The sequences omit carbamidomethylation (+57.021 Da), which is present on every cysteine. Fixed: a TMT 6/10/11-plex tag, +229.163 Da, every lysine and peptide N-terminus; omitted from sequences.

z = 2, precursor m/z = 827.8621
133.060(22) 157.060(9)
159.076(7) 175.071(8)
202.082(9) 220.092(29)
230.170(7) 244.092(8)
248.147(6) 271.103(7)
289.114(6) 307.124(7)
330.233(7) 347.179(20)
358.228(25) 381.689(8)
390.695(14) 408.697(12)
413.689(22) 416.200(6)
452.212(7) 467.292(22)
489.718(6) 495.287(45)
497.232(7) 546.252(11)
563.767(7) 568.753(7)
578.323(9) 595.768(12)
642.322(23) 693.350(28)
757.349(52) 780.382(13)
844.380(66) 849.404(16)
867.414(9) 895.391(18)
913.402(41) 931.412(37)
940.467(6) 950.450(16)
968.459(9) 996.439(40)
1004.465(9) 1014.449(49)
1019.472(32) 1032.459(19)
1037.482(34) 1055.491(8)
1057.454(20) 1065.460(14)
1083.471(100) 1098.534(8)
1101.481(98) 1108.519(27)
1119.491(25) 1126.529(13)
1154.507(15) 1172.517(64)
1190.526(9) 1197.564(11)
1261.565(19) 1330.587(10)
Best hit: QHM[+15.9949]DSSTSAASSSN (99%)
PTMs: oxidation on M3 | Chemical formula: C60[13C]4H104N19[15N]O29S | Calculated monoisotopic mass: 1653.7103 Da | Precursor error: -0.4 ppm | Matched intensity: 63% | Backbone bonds with an ion: 13 of 13 | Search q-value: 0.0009 | Protein: Ribonuclease pancreatic (RNASE1, P61823) | Species: Bos taurus | Precursor neutral mass: 1653.710 Da | Specificity: one end was not made by the enzyme | Residues the ladder does not order: none
Fragment assignments:
133.060(22)[y1] 157.060(9)[int SS-H2O]
159.076(7)[int SA] 175.071(8)[int SS]
202.082(9)[y2-H2O] 220.092(29)[y2]
230.170(7)[tag ion] 244.092(8)[unassigned]
248.147(6)[unassigned] 271.103(7)[unassigned]
289.114(6)[y3-H2O] 307.124(7)[y3]
330.233(7)[a1] 347.179(20)[unassigned]
358.228(25)[b1] 381.689(8)[unassigned]
390.695(14)[unassigned] 408.697(12)[unassigned]
413.689(22)[unassigned] 416.200(6)[unassigned]
452.212(7)[unassigned] 467.292(22)[a2]
489.718(6)[unassigned] 495.287(45)[b2]
497.232(7)[unassigned] 546.252(11)[unassigned]
563.767(7)[unassigned] 568.753(7)[unassigned]
578.323(9)[b3-CH4SO] 595.768(12)[b9²⁺]
642.322(23)[b3] 693.350(28)[b4-CH4SO]
757.349(52)[b4] 780.382(13)[b5-CH4SO]
844.380(66)[b5] 849.404(16)[unassigned]
867.414(9)[b6-CH4SO] 895.391(18)[unassigned]
913.402(41)[b6-H2O] 931.412(37)[b6]
940.467(6)[unassigned] 950.450(16)[unassigned]
968.459(9)[b7-CH4SO] 996.439(40)[unassigned]
1004.465(9)[a7] 1014.449(49)[b7-H2O]
1019.472(32)[unassigned] 1032.459(19)[b7]
1037.482(34)[unassigned] 1055.491(8)[b8-CH4SO]
1057.454(20)[unassigned] 1065.460(14)[unassigned]
1083.471(100)[unassigned] 1098.534(8)[unassigned]
1101.481(98)[b8-H2O] 1108.519(27)[unassigned]
1119.491(25)[b8] 1126.529(13)[b9-CH4SO]
1154.507(15)[unassigned] 1172.517(64)[b9-H2O]
1190.526(9)[b9] 1197.564(11)[b10-CH4SO]
1261.565(19)[b10] 1330.587(10)[b11-H2O]

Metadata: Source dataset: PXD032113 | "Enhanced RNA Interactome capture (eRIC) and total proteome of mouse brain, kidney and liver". Organism(s): Mus musculus. Sample conditions: strain: C57BL/6J; genotype: wild type. Proteins were digested with trypsin. The experiment used Orbitrap Fusion Lumos as its mass spectrometer.